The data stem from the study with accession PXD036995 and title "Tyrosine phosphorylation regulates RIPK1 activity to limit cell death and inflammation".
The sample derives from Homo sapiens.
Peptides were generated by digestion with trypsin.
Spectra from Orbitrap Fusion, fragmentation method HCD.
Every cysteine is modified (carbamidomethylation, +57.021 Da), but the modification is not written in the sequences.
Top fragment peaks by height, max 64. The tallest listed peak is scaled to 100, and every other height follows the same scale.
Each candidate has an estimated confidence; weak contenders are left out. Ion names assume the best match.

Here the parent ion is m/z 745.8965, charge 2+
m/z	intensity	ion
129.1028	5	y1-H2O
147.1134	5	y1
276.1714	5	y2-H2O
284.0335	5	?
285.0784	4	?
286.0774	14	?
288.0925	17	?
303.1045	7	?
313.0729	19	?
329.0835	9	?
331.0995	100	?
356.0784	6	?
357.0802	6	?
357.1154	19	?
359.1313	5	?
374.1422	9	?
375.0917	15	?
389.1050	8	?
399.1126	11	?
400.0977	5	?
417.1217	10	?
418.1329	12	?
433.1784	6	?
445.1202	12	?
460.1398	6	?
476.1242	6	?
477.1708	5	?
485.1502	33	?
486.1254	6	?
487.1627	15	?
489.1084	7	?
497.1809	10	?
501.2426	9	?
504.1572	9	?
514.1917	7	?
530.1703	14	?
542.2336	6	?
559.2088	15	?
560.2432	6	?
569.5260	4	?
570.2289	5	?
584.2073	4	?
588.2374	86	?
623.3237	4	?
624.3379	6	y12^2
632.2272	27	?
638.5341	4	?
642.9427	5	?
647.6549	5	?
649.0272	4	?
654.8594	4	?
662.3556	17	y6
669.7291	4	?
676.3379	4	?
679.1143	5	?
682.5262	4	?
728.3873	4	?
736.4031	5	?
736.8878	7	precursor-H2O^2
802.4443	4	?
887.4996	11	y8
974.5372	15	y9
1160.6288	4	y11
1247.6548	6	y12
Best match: GSVSSVSPKPPSSFK 90%
Chemical formula: C66H107N17O22
Matched intensity: 11%
Backbone bonds with an ion: 6 of 14
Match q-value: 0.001
Source protein: Denticleless protein homolog (DTL, Q9NZJ0)
Protein positions: 484-498
Residues the ladder does not order: G1-V3, S5-V6, P8-K9, P10-F14